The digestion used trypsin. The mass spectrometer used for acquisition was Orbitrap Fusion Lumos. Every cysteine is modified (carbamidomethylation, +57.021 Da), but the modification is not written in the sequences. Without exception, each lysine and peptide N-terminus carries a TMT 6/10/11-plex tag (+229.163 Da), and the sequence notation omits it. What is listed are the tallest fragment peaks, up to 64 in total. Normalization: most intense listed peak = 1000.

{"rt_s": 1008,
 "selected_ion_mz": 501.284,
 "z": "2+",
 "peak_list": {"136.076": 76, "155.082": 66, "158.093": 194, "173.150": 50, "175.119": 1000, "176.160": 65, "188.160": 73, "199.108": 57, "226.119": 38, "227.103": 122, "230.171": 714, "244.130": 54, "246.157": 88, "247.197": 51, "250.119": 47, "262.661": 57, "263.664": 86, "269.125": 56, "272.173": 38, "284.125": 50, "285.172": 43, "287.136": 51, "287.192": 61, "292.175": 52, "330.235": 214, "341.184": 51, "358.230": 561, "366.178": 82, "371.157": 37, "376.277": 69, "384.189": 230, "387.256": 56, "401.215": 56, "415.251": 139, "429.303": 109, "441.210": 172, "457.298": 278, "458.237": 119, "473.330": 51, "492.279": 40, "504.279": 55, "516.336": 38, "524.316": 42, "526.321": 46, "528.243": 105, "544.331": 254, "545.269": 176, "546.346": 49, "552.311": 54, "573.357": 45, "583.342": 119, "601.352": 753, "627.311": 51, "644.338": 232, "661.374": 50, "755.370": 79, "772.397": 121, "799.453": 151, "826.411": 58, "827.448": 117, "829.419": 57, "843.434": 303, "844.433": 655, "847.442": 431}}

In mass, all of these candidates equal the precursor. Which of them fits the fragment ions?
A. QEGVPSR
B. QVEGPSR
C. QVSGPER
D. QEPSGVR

Best fit: C
Matched fragment ions of the b and y series: 4 for A, 6 for B, 10 for C and 4 for D.

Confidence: 0.99
Assigned peaks:
155.08 GP internal
158.09 y1-NH3
175.12 y1
199.11 PE-CO internal
226.12 VSG-H2O internal
227.10 PE internal
230.17 tag ion
244.13 VSG internal
284.13 GPE internal
287.14 y2-NH3
330.24 a1
341.18 VSGP internal
358.23 b1
371.16 SGPE internal
384.19 y3-NH3
401.22 y3
429.30 a2
441.21 y4-NH3
457.30 b2
458.24 y4
492.28 p-H2O++
516.34 a3
526.32 b3-H2O
528.24 y5-NH3
544.33 b3
545.27 y5
573.36 a4
583.34 b4-H2O
601.35 b4
627.31 y6-NH3
644.34 y6
799.45 a6
827.45 b6